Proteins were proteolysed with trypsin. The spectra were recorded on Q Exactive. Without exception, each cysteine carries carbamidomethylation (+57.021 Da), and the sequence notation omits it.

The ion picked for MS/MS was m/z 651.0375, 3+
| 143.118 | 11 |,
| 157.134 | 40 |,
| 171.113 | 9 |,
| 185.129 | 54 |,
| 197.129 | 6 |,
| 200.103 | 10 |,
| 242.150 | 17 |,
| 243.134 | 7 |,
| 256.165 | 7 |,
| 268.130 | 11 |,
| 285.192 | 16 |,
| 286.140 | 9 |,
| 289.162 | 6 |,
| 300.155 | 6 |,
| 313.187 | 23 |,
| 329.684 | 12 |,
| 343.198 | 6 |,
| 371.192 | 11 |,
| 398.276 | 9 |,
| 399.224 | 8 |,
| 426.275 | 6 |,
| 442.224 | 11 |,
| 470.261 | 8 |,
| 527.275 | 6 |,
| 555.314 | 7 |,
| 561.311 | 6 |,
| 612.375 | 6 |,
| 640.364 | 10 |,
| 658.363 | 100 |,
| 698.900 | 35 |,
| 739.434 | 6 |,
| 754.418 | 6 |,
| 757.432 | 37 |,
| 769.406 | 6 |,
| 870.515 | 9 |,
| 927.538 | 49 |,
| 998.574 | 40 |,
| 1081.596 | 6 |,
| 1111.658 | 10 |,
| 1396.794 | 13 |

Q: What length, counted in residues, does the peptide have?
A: Length: 21 residues.

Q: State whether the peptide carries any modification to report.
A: None.

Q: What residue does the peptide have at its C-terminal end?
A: R (arginine).

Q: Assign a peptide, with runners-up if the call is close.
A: IAAGLEPSTLAGIVPSGKGGR (0.99)

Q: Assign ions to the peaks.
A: int(GL-CO) at 143.118; a2 at 157.134; int(GL) at 171.113; b2 at 185.129; int(VP) at 197.129; int(AAG) at 200.103; int(AGL) at 242.150; int(LE) at 243.134; b3 at 256.165; int(PST-H2O) at 268.130; a4 at 285.192; int(PST) at 286.140; y3 at 289.162; int(GLE) at 300.155; b4 at 313.187; y7²⁺ at 329.684; int(TLAG) at 343.198; int(AGLE) at 371.192; a5 at 398.276; int(PSTL) at 399.224; b5 at 426.275; int(PSTLA) at 470.261; b6 at 555.314; y6 at 561.311; y7 at 658.363; y15²⁺ at 698.900; y16-H2O²⁺ at 754.418; y8 at 757.432; y9 at 870.515; y10 at 927.538; y11 at 998.574; b12 at 1081.596; y12 at 1111.658; y15 at 1396.794

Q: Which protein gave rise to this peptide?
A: Dihydrolipoamide acetyltransferaselike protein (LtaPh_2105601, A0A640KEZ3, Leishmania tarentolae), residues 285 to 305.

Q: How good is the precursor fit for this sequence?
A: Theory gives m/z 651.0372; the error is then +0.4 ppm.

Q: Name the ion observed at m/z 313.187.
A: At m/z 313.187 the ion is b4, which denotes the first 4 residues (IAAG), charge 1+.

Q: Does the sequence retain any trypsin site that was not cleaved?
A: The count is 1, after K18.